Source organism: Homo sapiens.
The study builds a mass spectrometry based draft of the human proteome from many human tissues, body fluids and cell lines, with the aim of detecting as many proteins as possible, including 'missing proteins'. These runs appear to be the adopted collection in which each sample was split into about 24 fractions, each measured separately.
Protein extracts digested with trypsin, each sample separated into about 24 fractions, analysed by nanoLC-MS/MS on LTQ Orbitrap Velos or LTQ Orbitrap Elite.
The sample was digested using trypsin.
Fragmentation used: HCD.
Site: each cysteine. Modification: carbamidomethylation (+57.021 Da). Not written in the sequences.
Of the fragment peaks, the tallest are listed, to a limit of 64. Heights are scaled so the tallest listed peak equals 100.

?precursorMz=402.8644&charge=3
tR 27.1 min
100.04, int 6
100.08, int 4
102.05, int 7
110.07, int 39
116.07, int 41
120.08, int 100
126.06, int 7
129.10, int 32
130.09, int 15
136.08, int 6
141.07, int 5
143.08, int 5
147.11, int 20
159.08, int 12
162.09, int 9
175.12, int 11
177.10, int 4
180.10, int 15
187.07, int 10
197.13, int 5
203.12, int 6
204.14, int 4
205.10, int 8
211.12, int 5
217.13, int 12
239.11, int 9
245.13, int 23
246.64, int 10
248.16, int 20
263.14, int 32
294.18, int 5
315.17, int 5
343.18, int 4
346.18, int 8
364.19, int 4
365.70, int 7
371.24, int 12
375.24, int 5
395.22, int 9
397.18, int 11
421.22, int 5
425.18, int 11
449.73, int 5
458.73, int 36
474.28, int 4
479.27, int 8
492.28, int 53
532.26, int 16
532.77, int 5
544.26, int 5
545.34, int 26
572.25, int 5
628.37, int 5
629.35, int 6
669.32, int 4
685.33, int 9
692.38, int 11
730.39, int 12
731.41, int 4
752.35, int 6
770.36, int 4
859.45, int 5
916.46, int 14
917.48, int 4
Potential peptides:
  [+42.0106]-TFGETHPFTK: 99%
PTMs: acetylation on the N-terminus | Elemental formula: C56H79N13O17 | Theoretical neutral mass: 1205.5717 Da | Precursor mass error: -0.3 ppm | Bond coverage: 8 of 9 | Organism: Homo sapiens | Precursor neutral mass: 1205.571 Da
Marked peaks:
E immonium 102.05
H immonium 110.07
a1 116.07
F immonium 120.08
y1-18 129.10
y1-17 130.09
y1 147.11
internal GE-28 159.08
internal FG-28 177.10
internal GE 187.07
internal FG 205.10
internal TH-28 211.12
internal PF-28 217.13
internal TH 239.11
internal PF 245.13
y4^2+ 246.64
y2 248.16
a2 263.14
y5^2+ 315.17
y6^2+ 365.70
y3 395.22
precursor-17^3+ 397.18
y7-18^2+ 421.22
internal GETH 425.18
y8-18^2+ 449.73
y8^2+ 458.73
y4 492.28
y9^2+ 532.26
y6 730.39
y8 916.46